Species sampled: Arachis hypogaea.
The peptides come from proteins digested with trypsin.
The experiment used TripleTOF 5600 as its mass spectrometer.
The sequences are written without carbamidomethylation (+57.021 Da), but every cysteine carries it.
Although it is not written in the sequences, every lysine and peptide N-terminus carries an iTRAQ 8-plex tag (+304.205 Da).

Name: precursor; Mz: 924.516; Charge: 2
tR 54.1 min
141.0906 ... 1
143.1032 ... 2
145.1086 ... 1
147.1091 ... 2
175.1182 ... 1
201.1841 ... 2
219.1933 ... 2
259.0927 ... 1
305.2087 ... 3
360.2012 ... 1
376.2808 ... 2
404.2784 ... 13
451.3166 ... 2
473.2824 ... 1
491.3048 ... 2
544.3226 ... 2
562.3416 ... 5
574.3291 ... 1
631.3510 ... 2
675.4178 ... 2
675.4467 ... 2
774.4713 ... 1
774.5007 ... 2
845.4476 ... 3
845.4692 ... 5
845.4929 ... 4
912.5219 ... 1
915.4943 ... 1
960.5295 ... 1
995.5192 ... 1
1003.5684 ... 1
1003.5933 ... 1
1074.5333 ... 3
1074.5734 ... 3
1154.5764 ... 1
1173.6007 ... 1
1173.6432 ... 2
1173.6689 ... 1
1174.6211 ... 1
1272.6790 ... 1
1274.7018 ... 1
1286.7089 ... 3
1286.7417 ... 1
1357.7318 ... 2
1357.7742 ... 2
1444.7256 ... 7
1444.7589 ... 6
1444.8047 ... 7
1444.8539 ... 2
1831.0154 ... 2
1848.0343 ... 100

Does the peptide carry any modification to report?
No, none to report.

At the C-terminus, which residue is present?
Arginine (R).

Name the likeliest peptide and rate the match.
VSALVNDTIGTLAGGR, probability 0.99

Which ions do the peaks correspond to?
y1 = 175.1182, y4 = 360.2012, a1 = 376.2808, b1 = 404.2784, y5 = 473.2824, b2 = 491.3048, b3 = 562.3416, y6 = 574.3291, y7 = 631.3510, b4 = 675.4467, b5 = 774.5007, y9 = 845.4929, y10 = 960.5295, b7 = 1003.5684, y11 = 1074.5734, y12 = 1173.6432, b10 = 1274.7018, y13 = 1286.7089, y14 = 1357.7318, b11-H2O = 1357.7742, y15 = 1444.7589, parent = 1848.0343

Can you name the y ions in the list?
y1, y4, y5, y6, y7, y9, y10, y11, y12, y13, y14 and y15.

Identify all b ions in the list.
b1, b2, b3, b4, b5, b7 and b10.